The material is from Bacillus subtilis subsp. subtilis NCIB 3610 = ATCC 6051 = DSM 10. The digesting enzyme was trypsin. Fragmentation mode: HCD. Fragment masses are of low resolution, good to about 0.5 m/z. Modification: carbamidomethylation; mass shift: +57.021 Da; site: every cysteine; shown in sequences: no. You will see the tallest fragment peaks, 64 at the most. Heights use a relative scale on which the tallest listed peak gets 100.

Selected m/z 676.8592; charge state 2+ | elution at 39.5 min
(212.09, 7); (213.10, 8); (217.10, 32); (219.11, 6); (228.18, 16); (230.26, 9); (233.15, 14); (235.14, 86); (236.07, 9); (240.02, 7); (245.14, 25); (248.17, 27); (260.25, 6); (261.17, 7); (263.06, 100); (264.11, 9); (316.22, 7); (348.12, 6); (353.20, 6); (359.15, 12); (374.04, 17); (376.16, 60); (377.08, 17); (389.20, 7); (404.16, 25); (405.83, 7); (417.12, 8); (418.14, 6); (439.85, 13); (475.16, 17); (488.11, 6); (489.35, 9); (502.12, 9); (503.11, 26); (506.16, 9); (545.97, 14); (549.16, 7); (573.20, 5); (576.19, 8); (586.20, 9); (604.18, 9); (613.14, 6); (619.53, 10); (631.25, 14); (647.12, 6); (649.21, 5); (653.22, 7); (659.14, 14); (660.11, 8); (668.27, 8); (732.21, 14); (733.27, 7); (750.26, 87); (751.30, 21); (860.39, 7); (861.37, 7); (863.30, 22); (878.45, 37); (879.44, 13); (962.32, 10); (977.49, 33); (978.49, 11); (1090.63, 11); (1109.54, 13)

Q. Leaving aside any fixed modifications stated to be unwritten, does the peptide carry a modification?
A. Modifications to report: none.

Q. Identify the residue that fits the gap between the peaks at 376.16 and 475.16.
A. Subtraction gives 99.00, which matches the residue mass of valine (V) (99.07).

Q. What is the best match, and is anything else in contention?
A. DFIVKPFEETK
P(correct): 99%
Next best: nothing close

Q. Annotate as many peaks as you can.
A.
263.06  b2
750.26  y6
235.14  a2
376.16  b3
878.45  y7
977.49  y8
248.17  y2
245.14  b2-H2O
751.30  y6 isotope
475.16  b4
545.97  y9++
879.44  y7 isotope
439.85  y7++
359.15  y3-H2O or b3-NH3
1090.63  y9
978.49  y8 isotope
619.53  y10++
489.35  y8++
506.16  y4
586.20  b5-NH3
860.39  y7-H2O
653.22  y5
348.12  a3
488.11  y4-H2O